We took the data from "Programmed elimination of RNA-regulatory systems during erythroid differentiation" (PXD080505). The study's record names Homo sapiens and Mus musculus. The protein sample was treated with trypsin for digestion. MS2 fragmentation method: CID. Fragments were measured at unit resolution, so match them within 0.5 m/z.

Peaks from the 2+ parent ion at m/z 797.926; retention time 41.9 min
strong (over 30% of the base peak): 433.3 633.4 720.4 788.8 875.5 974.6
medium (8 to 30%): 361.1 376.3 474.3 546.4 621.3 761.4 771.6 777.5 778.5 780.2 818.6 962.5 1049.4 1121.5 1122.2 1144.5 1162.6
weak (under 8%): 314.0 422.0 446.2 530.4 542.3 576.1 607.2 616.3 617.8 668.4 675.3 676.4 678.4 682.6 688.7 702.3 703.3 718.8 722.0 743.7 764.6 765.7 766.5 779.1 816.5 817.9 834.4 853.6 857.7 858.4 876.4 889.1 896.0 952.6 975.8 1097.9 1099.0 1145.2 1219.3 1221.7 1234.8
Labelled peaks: 361.1 = b3, 376.3 = y1, 433.3 = y2, 446.2 = a4, 474.3 = b4, 546.4 = y3, 617.8 = y10^2, 621.3 = b5, 633.4 = y4, 702.3 = b6-18, 703.3 = b6-18 13C, 720.4 = b6, 761.4 = y5, 777.5 = b7, 788.8 = parent-18^2, 816.5 = b8-18, 818.6 = y6, 834.4 = b8, 858.4 = y7-17, 875.5 = y7, 876.4 = y7 13C, 962.5 = b9, 974.6 = y8, 975.8 = y8 13C, 1049.4 = b10, 1121.5 = y9, 1144.5 = b11-18, 1162.6 = b11, 1234.8 = y10
Interpretation: C[Carbamidomethyl]AEIFVGGQSIGK[TMT6plex] (99%)
Modified residues: carbamidomethylation on C1 and a TMT 6/10/11-plex tag on K13
Molecular formula: C67[13C]4H116N17[15N]O21S
Bond coverage: 10 of 12
Source protein: Phenylalanine--tRNA ligase beta subunit (Farsb, Q9WUA2)